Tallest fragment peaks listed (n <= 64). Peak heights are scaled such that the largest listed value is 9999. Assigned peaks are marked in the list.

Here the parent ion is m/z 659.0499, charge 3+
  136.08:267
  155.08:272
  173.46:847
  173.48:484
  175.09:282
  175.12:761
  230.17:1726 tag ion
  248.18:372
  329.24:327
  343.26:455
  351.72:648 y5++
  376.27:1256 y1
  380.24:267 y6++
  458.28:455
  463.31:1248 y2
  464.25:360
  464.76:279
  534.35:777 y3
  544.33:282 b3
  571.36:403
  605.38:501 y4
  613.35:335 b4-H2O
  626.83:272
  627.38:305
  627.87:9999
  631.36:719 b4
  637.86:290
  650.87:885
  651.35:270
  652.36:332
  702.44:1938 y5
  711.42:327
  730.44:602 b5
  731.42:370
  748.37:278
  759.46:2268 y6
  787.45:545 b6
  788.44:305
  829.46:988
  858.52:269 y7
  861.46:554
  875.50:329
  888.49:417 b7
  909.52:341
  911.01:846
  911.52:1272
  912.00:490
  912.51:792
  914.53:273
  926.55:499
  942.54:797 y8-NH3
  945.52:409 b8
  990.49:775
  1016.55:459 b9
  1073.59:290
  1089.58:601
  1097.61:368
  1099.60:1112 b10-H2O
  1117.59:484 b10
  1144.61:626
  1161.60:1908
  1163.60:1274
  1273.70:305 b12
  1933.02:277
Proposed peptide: [+229.1629]-NSLSVGTGATVGPAASK[+229.1629] (probable, 90%)
Mods: a TMT 6/10/11-plex tag on the N-terminus and a TMT 6/10/11-plex tag on K17; Elemental formula: C79[13C]8H149N21[15N]2O28; Theoretical neutral mass: 1974.1151 Da; Explained intensity: 35%; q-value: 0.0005; Source protein: non-specific serine/threonine protein kinase (CHLRE_12g544400v5, A0A2K3D6M8); Precursor neutral mass: 1974.128 Da

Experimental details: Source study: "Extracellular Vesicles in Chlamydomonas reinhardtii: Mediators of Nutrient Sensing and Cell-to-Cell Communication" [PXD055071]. The sample was prepared from Chlamydomonas reinhardtii. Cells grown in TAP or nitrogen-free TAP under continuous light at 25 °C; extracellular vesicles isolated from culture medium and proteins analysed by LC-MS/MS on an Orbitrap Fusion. Sample details: material: extracellular vesicles from culture medium. The protein sample was treated with trypsin for digestion. Instrument: Orbitrap Fusion (fragmentation by HCD).